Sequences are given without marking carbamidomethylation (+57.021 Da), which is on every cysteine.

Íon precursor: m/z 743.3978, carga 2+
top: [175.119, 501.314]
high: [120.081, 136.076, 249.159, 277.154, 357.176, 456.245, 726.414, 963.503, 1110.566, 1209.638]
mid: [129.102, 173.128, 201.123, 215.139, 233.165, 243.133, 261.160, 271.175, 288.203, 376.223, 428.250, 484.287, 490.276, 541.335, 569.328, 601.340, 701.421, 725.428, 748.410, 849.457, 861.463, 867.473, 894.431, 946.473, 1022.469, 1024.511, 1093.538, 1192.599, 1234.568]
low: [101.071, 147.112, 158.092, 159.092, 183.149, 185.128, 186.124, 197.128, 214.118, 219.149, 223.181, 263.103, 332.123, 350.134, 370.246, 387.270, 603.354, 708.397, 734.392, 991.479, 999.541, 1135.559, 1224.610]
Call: IYVFNTFANQIR (0.99)
PTMs: none; Chemical formula: C70H104N18O18; Intensity explained: 48%; Measured neutral mass: 1484.781 Da; Order not fixed by the main ion series: I1-Y2, A8-Q10
Annotated peaks: 101.07 = immonium Q, 120.08 = immonium F, 136.08 = immonium Y, 158.09 = y1-NH3, 175.12 = y1, 249.16 = a2, 271.18 = y2-NH3, 277.15 = b2, 288.20 = y2, 376.22 = b3, 601.34 = y5, 734.39 = precursor-H2O^2, 748.41 = y6, 849.46 = y7, 946.47 = y8-NH3, 963.50 = y8, 1093.54 = y9-NH3, 1110.57 = y9, 1192.60 = y10-NH3, 1209.64 = y10

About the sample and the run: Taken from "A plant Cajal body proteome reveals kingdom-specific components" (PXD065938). Sample: Nicotiana benthamiana. Sample conditions: material: leaf nuclear fractions and isolated Cajal bodies; extract: fluorescence-activated sorted nuclei and particles, crosslink reversed; method: label-free, Orbitrap Exploris 480, top20 HCD; pooled peak list. Digestion enzyme: trypsin. Multiply charged fragments may be listed at their singly charged m/z, since the data were charge-deconvoluted.